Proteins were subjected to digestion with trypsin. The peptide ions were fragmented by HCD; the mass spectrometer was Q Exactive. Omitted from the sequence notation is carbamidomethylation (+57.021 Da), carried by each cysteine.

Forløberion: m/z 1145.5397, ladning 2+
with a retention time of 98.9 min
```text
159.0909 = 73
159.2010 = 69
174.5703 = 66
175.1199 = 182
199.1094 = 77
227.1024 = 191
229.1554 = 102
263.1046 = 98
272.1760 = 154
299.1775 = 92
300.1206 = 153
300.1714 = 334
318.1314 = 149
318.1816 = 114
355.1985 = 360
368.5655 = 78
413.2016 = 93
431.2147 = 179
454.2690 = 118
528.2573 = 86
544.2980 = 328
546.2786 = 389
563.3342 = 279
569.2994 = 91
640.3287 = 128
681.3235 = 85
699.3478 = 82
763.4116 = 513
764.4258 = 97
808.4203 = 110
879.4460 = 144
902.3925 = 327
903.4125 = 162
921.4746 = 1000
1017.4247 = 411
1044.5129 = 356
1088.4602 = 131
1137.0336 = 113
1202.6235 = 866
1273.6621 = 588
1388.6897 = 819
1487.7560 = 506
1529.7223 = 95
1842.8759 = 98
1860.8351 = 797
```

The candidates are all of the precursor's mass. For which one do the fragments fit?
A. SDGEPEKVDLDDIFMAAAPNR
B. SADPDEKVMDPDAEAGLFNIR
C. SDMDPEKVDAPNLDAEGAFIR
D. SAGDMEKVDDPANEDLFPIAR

Result: C, SDMDPEKVDAPNLDAEGAFIR. Matching b and y ions: 2 for A, 3 for B, 12 for C and 1 for D.

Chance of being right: 99%
Fragment ions: 175.1199 = y1, 199.1094 = int. PE-28, 227.1024 = int. PE, 355.1985 = int. PEK, 454.2690 = int. PEKV, 563.3342 = y5, 569.2994 = int. PEKVD, 640.3287 = int. PEKVDA, 763.4116 = y7, 902.3925 = b8, 921.4746 = y17^2+, 1017.4247 = b9, 1044.5129 = y19^2+, 1088.4602 = b10, 1137.0336 = prec-17^2+, 1202.6235 = y11, 1273.6621 = y12, 1388.6897 = y13, 1487.7560 = y14